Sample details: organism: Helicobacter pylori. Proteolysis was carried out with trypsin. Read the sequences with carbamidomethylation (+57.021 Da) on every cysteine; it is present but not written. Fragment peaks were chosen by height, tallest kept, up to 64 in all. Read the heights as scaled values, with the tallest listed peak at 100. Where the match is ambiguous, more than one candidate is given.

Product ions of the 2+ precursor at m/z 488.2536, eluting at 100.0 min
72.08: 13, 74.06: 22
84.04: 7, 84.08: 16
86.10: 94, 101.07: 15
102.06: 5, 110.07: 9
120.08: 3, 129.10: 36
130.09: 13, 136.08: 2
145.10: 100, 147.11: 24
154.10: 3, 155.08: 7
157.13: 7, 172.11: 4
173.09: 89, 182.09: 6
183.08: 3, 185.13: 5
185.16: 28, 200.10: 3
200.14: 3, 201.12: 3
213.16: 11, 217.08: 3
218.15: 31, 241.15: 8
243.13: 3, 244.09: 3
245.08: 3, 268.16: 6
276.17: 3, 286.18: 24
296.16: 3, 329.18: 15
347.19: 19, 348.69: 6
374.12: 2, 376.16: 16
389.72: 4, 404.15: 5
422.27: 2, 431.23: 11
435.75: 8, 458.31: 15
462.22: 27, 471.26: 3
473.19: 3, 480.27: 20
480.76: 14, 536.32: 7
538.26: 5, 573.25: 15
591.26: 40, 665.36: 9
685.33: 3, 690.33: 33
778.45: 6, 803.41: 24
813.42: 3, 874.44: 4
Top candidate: TALVEN[Deamidated]EAK
P(correct): 99%
Elemental formula: C41H70N10O17; Calculated mass: 974.4920 Da; Intensity explained: 78%; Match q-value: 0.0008; Protein match: Putative peptidyl-prolyl cis-trans isomerase HP_0175 (HP_0175, P56112); Protein's organism: Helicobacter pylori; Measured neutral mass: 974.493 Da; Stretches of unproven order: none
What each peak is:
Imm-V 72.08
a(1) 74.06
Imm-E-H2O 84.04
Imm-K-NH3 84.08
Imm-L/I 86.10
Imm-E 102.06
y(1)-H2O 129.10
y(1)-NH3 130.09
a(2) 145.10
y(1) 147.11
b(2)-H2O 155.08
int AL-CO 157.13
b(2) 173.09
int AL 185.13
int LV-CO 185.16
y(2)-H2O 200.14
y(2)-NH3 201.12
int LV 213.16
int EN[Deamidated]-CO 217.08
y(2) 218.15
int EN[Deamidated] 245.08
b(3)-H2O 268.16
b(3) 286.18
y(3)-H2O 329.18
y(3) 347.19
int EN[Deamidated]E 374.12
y(4) 462.22
int VEN[Deamidated]E 473.19
y(5)-H2O 573.25
y(5) 591.26
y(6) 690.33
y(7) 803.41
y(8) 874.44